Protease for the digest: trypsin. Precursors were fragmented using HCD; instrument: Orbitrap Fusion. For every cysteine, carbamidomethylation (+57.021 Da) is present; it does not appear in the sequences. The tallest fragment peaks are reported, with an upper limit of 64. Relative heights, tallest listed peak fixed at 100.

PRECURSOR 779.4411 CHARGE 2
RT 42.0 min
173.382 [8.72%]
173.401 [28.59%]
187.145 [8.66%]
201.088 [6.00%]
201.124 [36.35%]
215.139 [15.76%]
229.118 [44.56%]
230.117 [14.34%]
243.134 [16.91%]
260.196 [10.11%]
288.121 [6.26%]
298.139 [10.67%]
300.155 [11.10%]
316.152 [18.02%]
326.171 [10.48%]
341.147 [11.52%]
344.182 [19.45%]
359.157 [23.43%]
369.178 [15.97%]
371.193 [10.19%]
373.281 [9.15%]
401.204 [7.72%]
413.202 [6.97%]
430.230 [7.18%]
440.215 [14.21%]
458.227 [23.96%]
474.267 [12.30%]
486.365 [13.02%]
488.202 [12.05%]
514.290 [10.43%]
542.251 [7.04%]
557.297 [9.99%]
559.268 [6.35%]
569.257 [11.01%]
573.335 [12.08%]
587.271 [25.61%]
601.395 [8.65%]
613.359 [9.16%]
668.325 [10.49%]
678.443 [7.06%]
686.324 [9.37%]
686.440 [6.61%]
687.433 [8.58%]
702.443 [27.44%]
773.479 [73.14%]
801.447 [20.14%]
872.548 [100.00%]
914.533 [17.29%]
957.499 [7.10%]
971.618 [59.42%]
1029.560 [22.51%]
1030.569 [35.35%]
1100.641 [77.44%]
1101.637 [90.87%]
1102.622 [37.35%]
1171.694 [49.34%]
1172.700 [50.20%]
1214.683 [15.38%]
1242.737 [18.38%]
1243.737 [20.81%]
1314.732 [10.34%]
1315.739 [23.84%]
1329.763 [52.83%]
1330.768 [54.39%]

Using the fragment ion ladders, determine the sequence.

A precursor at m/z 779.4411 with charge 2+ means a neutral mass of 1556.868 Da.

y-ion series, C-terminus onward, starting at 19.018 (water plus a proton):
y2 260.196: +241.178 = possibly K + L/I
y3 373.281: +113.085 = L/I
y4 486.365: +113.084 = L/I
y5 601.395: +115.030 = D
y6 702.443: +101.048 = T
y7 773.479: +71.036 = A
y8 872.548: +99.069 = V
y9 971.618: +99.070 = V
y11 1171.694: +200.076 = possibly A + E
y12 1242.737: +71.043 = A
y13 1329.763: +87.026 = S
Interval from the last y ion to the full peptide (MH+): 228.11 = possibly D + L/I, or E + V, or M + P

b-ion ladder, read starting at the N-terminus, from a single proton (1.007):
b2 229.118: +228.111 = possibly D + L/I, or E + V, or M + P
b3 316.152: +87.034 = S
b5 458.227: +142.075 = tentatively A + A
b6 587.271: +129.044 = E
b(n) 957.499: +370.228 = an open gap

Across the two ladders, b 458.227 to the complement of y 1171.694: 71.04 = A

These singly charged ions give only part of the sequence: <gap 228.111>SAAEVVATDLL<gap 241.178>. L = Leu or Ile.

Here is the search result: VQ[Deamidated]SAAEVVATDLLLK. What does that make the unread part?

The gap of 228.111 is VQ[Deamidated], calculated 228.111.
The gap of 241.178 is LK, calculated 241.179.
The whole peptide comes to 1556.866 Da, against 1556.868 measured.

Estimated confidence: 98%
Identified fragments:
260.20 y2 +LK
373.28 y3 +L
486.37 y4 +L
601.40 y5 +D
702.44 y6 +T
773.48 y7 +A
872.55 y8 +V
971.62 y9 +V
1171.69 y11 +AE
1242.74 y12 +A
1329.76 y13 +S
229.12 b2 +VQ[Deamidated]
316.15 b3 +S
458.23 b5 +AA
587.27 b6 +E
957.50 b10
613.36 y12-NH3^2+
298.14 b3-H2O
369.18 b4-H2O
440.22 b5-H2O
569.26 b6-H2O
668.33 b7-H2O
201.12 a2
430.23 a5
201.09 int AE
288.12 int Q[Deamidated]SA
300.16 int AEV
359.16 int Q[Deamidated]SAA
371.19 int AAEV
401.20 int ATDL
1172.70 y11 iso1
1243.74 y12 iso1
1330.77 y13 iso1